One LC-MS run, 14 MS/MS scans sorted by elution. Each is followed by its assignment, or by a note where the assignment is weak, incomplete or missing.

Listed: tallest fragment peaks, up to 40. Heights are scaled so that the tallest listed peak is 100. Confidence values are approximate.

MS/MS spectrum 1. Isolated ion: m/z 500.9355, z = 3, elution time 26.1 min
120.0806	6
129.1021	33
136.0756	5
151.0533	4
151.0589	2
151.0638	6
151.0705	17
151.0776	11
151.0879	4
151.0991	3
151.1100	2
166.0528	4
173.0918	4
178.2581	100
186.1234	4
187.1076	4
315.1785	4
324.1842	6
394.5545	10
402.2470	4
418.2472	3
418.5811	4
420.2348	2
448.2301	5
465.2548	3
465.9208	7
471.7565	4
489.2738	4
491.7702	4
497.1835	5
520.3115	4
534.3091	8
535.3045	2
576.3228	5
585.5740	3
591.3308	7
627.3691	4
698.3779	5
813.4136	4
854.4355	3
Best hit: RAGYKAAIVHNVDS - 90%
Mods: none; Chemical formula: C65H105N21O20; Taxon: Homo sapiens
Fragment ions: {"136.0756": "imm(Y)", "315.1785": "b6-H2O²⁺", "324.1842": "b6²⁺", "420.2348": "a4", "448.2301": "b4", "534.3091": "b10²⁺", "576.3228": "b5", "591.3308": "b11²⁺", "698.3779": "b13²⁺", "854.4355": "y8"}

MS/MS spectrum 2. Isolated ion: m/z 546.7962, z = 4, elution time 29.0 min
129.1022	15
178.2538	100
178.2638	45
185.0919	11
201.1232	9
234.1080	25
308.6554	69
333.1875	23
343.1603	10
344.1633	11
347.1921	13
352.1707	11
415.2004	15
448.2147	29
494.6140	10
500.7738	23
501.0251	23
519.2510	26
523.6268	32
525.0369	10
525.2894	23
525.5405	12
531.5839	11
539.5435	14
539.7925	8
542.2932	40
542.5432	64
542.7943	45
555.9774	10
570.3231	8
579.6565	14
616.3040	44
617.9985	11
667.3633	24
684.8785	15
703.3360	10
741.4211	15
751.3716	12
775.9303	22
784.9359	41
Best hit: SPHRAATSYRLKLSPADGTR - 90%
Mods: none; Chemical formula: C93H154N32O29; Taxon: Homo sapiens
Fragment ions: {"185.0919": "b2", "201.1232": "int LS", "308.6554": "y6²⁺", "333.1875": "y3", "352.1707": "y7²⁺", "448.2147": "y4", "494.6140": "b13³⁺", "500.7738": "y18⁴⁺", "501.0251": "y18⁴⁺ 13C", "519.2510": "y5", "523.6268": "b14³⁺", "525.0369": "y19⁴⁺", "525.2894": "y19⁴⁺ 13C", "525.5405": "y19⁴⁺ 13C2", "542.2932": "p-H2O⁴⁺", "542.5432": "p-NH3⁴⁺", "542.7943": "p-NH3⁴⁺ 13C", "555.9774": "b15³⁺", "579.6565": "b16³⁺", "616.3040": "y6", "617.9985": "b17³⁺", "667.3633": "y18³⁺", "684.8785": "b12²⁺", "703.3360": "y7", "741.4211": "b13²⁺", "775.9303": "b14-H2O²⁺", "784.9359": "b14²⁺"}

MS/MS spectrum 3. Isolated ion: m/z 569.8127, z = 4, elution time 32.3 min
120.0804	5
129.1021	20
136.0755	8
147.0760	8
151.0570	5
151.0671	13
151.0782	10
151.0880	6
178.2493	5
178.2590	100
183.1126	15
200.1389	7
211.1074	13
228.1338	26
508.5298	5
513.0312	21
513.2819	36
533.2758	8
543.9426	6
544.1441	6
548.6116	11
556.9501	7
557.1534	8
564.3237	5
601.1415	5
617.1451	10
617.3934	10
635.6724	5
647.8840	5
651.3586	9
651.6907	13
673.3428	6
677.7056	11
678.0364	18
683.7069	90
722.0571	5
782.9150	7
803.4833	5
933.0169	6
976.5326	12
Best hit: LNPSDDNILKIKQGAKEQHK - 60%
Fragment ions: {"129.1021": "y1-H2O", "200.1389": "a2", "211.1074": "b2-NH3", "228.1338": "b2", "513.0312": "y18⁴⁺", "513.2819": "y18⁴⁺ 13C", "647.8840": "y11²⁺", "651.3586": "y17³⁺", "651.6907": "y17³⁺ 13C", "683.7069": "y18³⁺", "933.0169": "b17²⁺", "976.5326": "y17²⁺"}

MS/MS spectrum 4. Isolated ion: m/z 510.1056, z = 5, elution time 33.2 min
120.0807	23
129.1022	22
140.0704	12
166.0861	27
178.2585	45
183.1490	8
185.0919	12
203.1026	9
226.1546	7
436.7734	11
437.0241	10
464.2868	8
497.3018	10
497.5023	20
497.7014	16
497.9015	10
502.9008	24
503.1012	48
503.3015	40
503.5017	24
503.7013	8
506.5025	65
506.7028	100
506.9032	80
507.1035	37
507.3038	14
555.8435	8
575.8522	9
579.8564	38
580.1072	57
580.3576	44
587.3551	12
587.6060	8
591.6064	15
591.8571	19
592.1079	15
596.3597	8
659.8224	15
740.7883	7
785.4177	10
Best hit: ETPKKKKKRFSFKKSFKLSGF - 60%
Fragment ions: {"120.0807": "imm(F)", "166.0861": "y1", "203.1026": "a2", "506.5025": "p-H2O⁵⁺", "506.7028": "p-NH3⁵⁺", "506.9032": "p-NH3⁵⁺ 13C", "507.1035": "p-NH3⁵⁺ 13C2", "507.3038": "p-NH3⁵⁺ 13C3", "785.4177": "y7"}

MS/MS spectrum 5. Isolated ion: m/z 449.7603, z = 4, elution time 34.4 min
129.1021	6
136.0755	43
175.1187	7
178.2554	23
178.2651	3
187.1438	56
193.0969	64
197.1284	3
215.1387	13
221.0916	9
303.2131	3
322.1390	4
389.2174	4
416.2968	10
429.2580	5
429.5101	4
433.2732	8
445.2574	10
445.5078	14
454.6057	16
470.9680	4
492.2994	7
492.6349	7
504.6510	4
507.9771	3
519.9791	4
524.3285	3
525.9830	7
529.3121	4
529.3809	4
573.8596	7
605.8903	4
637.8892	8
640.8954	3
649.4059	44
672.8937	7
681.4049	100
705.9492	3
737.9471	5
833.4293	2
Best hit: GYTISQVRSM[Oxidation]KILKR - 99%
Mods: oxidation on M10; Chemical formula: C78H138N24O22S; Taxon: Homo sapiens
Fragment ions: {"136.0755": "imm(Y)", "175.1187": "y1", "187.1438": "int TI-CO", "193.0969": "a2", "197.1284": "int TI-H2O", "215.1387": "int TI", "221.0916": "b2", "303.2131": "y2", "322.1390": "b3", "416.2968": "y3", "445.2574": "p-H2O⁴⁺", "445.5078": "p-NH3⁴⁺", "454.6057": "y11³⁺", "492.2994": "y12³⁺", "492.6349": "y12³⁺ 13C", "524.3285": "y8²⁺", "525.9830": "y13³⁺", "529.3809": "y4", "573.8596": "y9²⁺", "605.8903": "y10-CH4SO²⁺", "637.8892": "y10²⁺", "649.4059": "y11-CH4SO²⁺", "672.8937": "y11-NH3²⁺", "681.4049": "y11²⁺", "705.9492": "y12-CH4SO²⁺", "737.9471": "y12²⁺"}

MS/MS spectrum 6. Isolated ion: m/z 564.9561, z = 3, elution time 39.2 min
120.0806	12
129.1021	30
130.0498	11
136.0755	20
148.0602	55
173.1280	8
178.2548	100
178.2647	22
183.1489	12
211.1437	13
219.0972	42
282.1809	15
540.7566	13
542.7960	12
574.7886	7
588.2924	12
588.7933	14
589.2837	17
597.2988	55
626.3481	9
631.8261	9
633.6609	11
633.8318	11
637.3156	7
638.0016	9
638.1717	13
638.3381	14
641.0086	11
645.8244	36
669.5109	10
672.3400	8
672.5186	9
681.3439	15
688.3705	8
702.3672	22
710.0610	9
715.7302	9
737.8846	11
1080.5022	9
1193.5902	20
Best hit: EAQHKDQTAALPLAAE - 90%
Mods: none; Chemical formula: C72H117N21O26; Taxon: Homo sapiens
Fragment ions: {"130.0498": "y1-H2O", "148.0602": "y1", "183.1489": "int LP-CO", "211.1437": "int LP", "219.0972": "y2", "282.1809": "int ALP", "540.7566": "b10²⁺", "588.2924": "b11-H2O²⁺", "588.7933": "b11-H2O²⁺ 13C", "597.2988": "b11²⁺", "637.3156": "b12-NH3²⁺", "645.8244": "b12²⁺", "702.3672": "b13²⁺", "737.8846": "b14²⁺", "1080.5022": "b10", "1193.5902": "b11"}

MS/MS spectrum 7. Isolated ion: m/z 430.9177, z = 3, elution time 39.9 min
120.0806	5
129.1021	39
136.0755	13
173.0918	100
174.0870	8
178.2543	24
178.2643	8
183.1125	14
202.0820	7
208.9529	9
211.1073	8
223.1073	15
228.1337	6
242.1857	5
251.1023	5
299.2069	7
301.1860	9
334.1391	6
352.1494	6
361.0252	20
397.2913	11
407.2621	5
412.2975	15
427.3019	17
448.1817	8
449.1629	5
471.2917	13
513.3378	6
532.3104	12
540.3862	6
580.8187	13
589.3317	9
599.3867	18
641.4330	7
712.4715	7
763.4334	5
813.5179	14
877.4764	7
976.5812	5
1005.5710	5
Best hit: LNSYTIKGLKPG - 99%
Mods: none; Chemical formula: C59H99N15O17; Taxon: Homo sapiens
Fragment ions: {"136.0755": "imm(Y)", "173.0918": "y2", "174.0870": "int NS-CO", "202.0820": "int NS", "211.1073": "b2-NH3", "223.1073": "int SY-CO", "228.1337": "b2", "242.1857": "int IK", "251.1023": "int SY", "299.2069": "int IKG", "301.1860": "y3", "334.1391": "int SYT-H2O", "352.1494": "int SYT", "407.2621": "y8²⁺", "427.3019": "int KGLK", "471.2917": "y5", "532.3104": "y10²⁺", "580.8187": "y11-NH3²⁺", "589.3317": "y11²⁺", "599.3867": "y6", "712.4715": "y7", "813.5179": "y8", "877.4764": "b8", "976.5812": "y9"}

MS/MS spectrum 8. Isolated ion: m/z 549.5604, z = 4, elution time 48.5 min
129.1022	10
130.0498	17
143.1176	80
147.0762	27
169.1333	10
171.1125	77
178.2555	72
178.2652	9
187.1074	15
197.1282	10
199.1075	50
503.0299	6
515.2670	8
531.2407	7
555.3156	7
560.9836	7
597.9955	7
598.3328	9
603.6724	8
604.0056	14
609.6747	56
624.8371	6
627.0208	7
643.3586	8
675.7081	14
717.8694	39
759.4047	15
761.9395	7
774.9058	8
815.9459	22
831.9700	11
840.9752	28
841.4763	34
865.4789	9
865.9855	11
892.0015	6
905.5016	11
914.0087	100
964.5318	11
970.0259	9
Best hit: AVPTPVITWRKVTKSPEGTQ - 90%
Mods: none; Chemical formula: C99H163N27O29; Taxon: Homo sapiens
Fragment ions: {"130.0498": "y1-NH3", "143.1176": "a2", "147.0762": "y1", "169.1333": "int VP-CO", "171.1125": "b2", "197.1282": "int VP", "199.1075": "int PT", "531.2407": "y5", "609.6747": "y16³⁺", "643.3586": "y17³⁺", "675.7081": "y18³⁺", "759.4047": "y13²⁺", "815.9459": "y14²⁺", "865.4789": "y15²⁺", "865.9855": "y15²⁺ 13C", "905.5016": "y16-NH3²⁺", "914.0087": "y16²⁺", "964.5318": "y17²⁺"}

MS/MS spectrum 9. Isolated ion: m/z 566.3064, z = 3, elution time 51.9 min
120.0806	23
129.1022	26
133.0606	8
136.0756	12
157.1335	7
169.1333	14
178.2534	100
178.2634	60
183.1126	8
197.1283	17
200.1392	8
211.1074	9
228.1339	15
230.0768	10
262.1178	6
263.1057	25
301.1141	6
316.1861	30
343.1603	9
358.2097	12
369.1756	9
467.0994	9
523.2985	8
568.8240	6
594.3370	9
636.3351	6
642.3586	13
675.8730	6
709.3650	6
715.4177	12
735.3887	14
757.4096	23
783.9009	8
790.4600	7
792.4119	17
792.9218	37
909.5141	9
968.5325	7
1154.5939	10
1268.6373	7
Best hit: INDAFNLASAHKVPVT - 90%
Mods: none; Chemical formula: C76H121N21O23; Taxon: Homo sapiens
Fragment ions: {"120.0806": "imm(F)", "200.1392": "a2", "211.1074": "b2-NH3", "228.1339": "b2", "301.1141": "int NDA", "316.1861": "y3", "343.1603": "b3", "568.8240": "y11²⁺", "642.3586": "y12²⁺", "735.3887": "y14²⁺", "783.9009": "y15-NH3²⁺", "792.4119": "y15²⁺", "909.5141": "y9"}

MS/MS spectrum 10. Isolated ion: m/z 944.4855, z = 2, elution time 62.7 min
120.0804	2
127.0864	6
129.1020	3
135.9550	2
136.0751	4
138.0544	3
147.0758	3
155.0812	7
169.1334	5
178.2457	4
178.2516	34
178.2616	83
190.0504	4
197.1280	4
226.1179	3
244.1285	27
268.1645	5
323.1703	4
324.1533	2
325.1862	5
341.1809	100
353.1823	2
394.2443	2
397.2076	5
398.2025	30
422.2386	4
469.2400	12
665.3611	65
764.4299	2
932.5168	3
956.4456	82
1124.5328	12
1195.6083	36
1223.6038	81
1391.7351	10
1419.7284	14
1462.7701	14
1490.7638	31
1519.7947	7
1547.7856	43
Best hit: YSSIRSFDPAVPVAGPPQ - 90%
Mods: none; Chemical formula: C86H130N22O26; Taxon: Homo sapiens
Fragment ions: {"120.0804": "imm(F)", "127.0864": "int GP-CO", "136.0751": "imm(Y)", "147.0758": "y1", "155.0812": "int GP", "169.1334": "int VP-CO", "197.1280": "int VP", "226.1179": "y2-H2O", "244.1285": "y2", "268.1645": "int PAV", "323.1703": "y3-H2O", "324.1533": "y3-NH3", "325.1862": "int PVAG", "341.1809": "y3", "398.2025": "y4", "422.2386": "int PVAGP", "469.2400": "y5", "665.3611": "y7", "764.4299": "y8", "932.5168": "y10", "956.4456": "b8", "1124.5328": "b10", "1195.6083": "a11", "1223.6038": "b11", "1391.7351": "a13", "1419.7284": "b13", "1462.7701": "a14", "1490.7638": "b14", "1519.7947": "a15", "1547.7856": "b15"}

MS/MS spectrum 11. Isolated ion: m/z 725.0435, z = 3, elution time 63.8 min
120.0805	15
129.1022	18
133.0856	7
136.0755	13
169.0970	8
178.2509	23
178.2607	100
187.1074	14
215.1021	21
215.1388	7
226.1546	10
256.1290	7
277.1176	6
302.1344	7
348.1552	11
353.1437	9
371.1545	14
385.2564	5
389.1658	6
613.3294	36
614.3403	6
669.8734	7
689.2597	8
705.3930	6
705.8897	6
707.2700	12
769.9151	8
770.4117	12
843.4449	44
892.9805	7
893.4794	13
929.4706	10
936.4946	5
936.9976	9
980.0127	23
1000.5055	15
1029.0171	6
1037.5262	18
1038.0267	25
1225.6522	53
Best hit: VDSSVFEALPKASEQAELPR - 99%
Mods: none; Chemical formula: C95H153N25O33; Taxon: Homo sapiens
Fragment ions: {"120.0805": "imm(F)", "187.1074": "a2", "215.1021": "b2", "226.1546": "int PK", "277.1176": "int FE", "302.1344": "b3", "348.1552": "int FEA", "371.1545": "b4-H2O", "385.2564": "y3", "389.1658": "b4", "613.3294": "y11²⁺", "669.8734": "y12²⁺", "705.3930": "y13²⁺", "705.8897": "y13²⁺ 13C", "769.9151": "y14²⁺", "770.4117": "y14²⁺ 13C", "843.4449": "y15²⁺", "892.9805": "y16²⁺", "893.4794": "y16²⁺ 13C", "929.4706": "y8", "936.4946": "y17²⁺", "936.9976": "y17²⁺ 13C", "980.0127": "y18²⁺", "1000.5055": "y9", "1029.0171": "y19-NH3²⁺", "1037.5262": "y19²⁺", "1038.0267": "y19²⁺ 13C", "1225.6522": "y11"}

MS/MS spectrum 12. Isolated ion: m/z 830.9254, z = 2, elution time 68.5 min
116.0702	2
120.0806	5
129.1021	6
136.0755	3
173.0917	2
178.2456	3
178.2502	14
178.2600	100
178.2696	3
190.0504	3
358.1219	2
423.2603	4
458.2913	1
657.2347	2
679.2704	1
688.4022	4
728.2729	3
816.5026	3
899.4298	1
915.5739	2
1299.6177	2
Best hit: [Acetyl]-ADESETAVKPPAPPLP - 90%
Mods: acetylation on the N-terminus; Chemical formula: C74H117N17O26; Taxon: Homo sapiens
Fragment ions: {"116.0702": "y1", "358.1219": "b3", "423.2603": "y4", "458.2913": "y9²⁺", "657.2347": "b6-H2O", "688.4022": "y7", "728.2729": "b7-H2O", "816.5026": "y8", "915.5739": "y9"}

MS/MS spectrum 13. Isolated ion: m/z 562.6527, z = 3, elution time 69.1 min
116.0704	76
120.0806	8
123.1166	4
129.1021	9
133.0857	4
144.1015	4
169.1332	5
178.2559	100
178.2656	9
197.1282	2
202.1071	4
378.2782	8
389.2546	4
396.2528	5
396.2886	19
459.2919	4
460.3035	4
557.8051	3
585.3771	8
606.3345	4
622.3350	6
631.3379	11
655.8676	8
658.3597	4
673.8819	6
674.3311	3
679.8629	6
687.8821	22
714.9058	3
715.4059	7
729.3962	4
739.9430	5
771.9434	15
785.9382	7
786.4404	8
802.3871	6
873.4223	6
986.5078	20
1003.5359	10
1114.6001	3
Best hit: ERQM[Oxidation]LQALKFLPVP - 99%
Mods: oxidation on M4; Chemical formula: C77H128N20O20S; Taxon: Homo sapiens
Fragment ions: {"116.0704": "y1", "120.0806": "imm(F)", "197.1282": "y2-H2O", "389.2546": "int LKF", "557.8051": "b9²⁺", "622.3350": "b10-H2O²⁺", "631.3379": "b10²⁺", "674.3311": "b5", "687.8821": "b11²⁺", "785.9382": "b13²⁺", "786.4404": "b13²⁺ 13C", "802.3871": "b6", "873.4223": "b7", "986.5078": "b8", "1114.6001": "b9"}

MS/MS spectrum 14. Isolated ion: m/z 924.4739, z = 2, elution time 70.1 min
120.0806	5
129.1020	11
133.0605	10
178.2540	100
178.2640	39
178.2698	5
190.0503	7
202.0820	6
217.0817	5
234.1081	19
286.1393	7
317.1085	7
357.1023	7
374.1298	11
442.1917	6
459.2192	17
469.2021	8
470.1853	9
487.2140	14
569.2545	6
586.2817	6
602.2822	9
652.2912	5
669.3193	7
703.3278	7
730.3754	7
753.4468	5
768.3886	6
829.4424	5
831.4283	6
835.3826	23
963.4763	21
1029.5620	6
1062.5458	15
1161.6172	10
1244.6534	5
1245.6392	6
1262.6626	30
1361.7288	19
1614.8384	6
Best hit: SNDGLVTVVKPIDFETN - 99%
Mods: none; Chemical formula: C81H130N20O29; Taxon: Homo sapiens
Fragment ions: {"120.0806": "imm(F)", "133.0605": "y1", "202.0820": "b2", "217.0817": "y2-NH3", "234.1081": "y2", "286.1393": "int DGL", "317.1085": "b3", "357.1023": "b4-NH3", "374.1298": "b4", "459.2192": "a5", "469.2021": "b5-H2O", "470.1853": "b5-NH3", "487.2140": "b5", "569.2545": "b6-NH3", "586.2817": "b6", "602.2822": "int PIDFE", "669.3193": "b7-H2O", "703.3278": "int PIDFET", "768.3886": "b8-H2O", "835.3826": "y7", "963.4763": "y8", "1062.5458": "y9", "1161.6172": "y10", "1244.6534": "y11-H2O", "1245.6392": "y11-NH3", "1262.6626": "y11", "1361.7288": "y12", "1614.8384": "b15"}

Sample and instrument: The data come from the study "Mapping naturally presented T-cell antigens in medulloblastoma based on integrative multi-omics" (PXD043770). The analysed material came from Homo sapiens. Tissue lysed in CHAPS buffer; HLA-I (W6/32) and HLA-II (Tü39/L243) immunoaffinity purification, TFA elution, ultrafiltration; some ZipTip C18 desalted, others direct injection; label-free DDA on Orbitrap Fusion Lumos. Recorded for this sample: material: brain tumor tissue; clinical group: medulloblastoma; extract: HLA class II immunoprecipitation (Tü39 and L243). The analysis was done without digesting the sample with a protease. Which instrument and fragmentation? Orbitrap Fusion Lumos and HCD.